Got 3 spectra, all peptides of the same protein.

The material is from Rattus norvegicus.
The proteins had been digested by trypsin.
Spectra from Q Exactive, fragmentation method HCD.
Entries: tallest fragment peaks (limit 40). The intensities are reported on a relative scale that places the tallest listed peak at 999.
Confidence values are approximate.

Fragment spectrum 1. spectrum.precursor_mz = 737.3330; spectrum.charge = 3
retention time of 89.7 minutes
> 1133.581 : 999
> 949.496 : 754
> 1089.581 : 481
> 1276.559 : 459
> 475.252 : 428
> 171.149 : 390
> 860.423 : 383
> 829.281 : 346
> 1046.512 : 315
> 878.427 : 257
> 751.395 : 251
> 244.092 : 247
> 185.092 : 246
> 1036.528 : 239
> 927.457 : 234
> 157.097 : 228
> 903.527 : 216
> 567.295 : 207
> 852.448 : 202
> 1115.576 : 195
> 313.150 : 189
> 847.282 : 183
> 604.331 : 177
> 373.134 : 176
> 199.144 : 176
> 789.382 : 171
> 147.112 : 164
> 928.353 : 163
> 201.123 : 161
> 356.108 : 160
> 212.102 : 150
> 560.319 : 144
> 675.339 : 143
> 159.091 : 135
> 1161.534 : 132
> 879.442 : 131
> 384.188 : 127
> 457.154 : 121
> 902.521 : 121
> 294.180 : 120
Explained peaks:
| m/z | ion |
|---|---|
| 1133.581 | y10 |
| 949.496 | y8 |
| 475.252 | y8++ |
| 829.281 | b7-H2O |
| 751.395 | y6 |
| 244.092 | b2 |
| 185.092 | internal PS |
| 1036.528 | y9 |
| 157.097 | internal PS-CO |
| 567.295 | y10++ |
| 852.448 | y7 |
| 1115.576 | y10-H2O |
| 604.331 | y5 |
| 373.134 | b3 |
| 147.112 | y1 |
| 928.353 | b8-H2O |
| 201.123 | internal TV |
| 356.108 | b3-NH3 |
Best hit: DQEDEETVMPSPTFSELQK
Confidence: 0.99

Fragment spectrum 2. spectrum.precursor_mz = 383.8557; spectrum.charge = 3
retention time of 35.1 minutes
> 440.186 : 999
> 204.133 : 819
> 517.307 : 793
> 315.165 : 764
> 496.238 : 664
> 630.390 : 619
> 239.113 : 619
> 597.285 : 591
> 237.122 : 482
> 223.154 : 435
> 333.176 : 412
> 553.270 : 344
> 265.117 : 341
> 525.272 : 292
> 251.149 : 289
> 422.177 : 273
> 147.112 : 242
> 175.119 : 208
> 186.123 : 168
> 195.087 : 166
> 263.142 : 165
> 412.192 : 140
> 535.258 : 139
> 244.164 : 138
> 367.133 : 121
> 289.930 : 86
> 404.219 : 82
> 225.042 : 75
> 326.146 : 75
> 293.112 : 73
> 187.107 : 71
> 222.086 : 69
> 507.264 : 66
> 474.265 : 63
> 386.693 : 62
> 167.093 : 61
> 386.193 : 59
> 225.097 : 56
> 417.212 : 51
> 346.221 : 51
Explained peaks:
| m/z | ion |
|---|---|
| 440.186 | b5 |
| 204.133 | y2 |
| 315.165 | y3-H2O |
| 496.238 | y4 |
| 239.113 | b2 |
| 597.285 | y5 |
| 237.122 | internal TY-CO |
| 333.176 | y3 |
| 553.270 | b6 |
| 265.117 | internal TY |
| 525.272 | a6 |
| 422.177 | b5-H2O |
| 147.112 | y1 |
| 186.123 | y2-H2O |
| 412.192 | a5 |
| 535.258 | b6-H2O |
| 326.146 | b3 |
| 293.112 | internal YE |
| 187.107 | y2-NH3 |
| 167.093 | y3++ |
| 225.097 | internal HS |
Best hit: THSGGITYEGK
Confidence: 0.99

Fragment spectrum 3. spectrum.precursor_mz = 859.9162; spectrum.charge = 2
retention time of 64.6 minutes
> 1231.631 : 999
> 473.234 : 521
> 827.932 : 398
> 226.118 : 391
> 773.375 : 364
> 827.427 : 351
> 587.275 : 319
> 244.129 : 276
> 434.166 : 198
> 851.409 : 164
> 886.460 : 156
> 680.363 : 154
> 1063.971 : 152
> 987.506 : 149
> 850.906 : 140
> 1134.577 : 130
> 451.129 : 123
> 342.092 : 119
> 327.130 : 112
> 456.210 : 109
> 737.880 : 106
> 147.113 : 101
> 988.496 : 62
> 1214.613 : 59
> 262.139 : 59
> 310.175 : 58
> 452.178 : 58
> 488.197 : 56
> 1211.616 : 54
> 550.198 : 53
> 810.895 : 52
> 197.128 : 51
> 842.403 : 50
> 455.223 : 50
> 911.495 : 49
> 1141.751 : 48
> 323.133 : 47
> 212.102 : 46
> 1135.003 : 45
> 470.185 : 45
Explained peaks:
| m/z | ion |
|---|---|
| 1231.631 | y11 |
| 473.234 | y4 |
| 773.375 | y7 |
| 587.275 | y5 |
| 244.129 | y2-H2O |
| 851.409 | precursor-NH3++ |
| 886.460 | y8 |
| 680.363 | y12++ |
| 987.506 | y9 |
| 850.906 | precursor-H2O++ |
| 1134.577 | y10 |
| 342.092 | b3-H2O |
| 327.130 | internal PND |
| 456.210 | y4-NH3 |
| 737.880 | y13++ |
| 147.113 | y1 |
| 1214.613 | y11-NH3 |
| 262.139 | y2 |
| 488.197 | b4 |
| 455.223 | y4-H2O |
| 212.102 | internal NP |
| 470.185 | b4-H2O |
Best hit: EDDKPFTISVNPNDK
Confidence: 0.99

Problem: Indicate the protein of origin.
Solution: Paternally-expressed gene 3 protein (Peg3, A0A8I5Y6D0).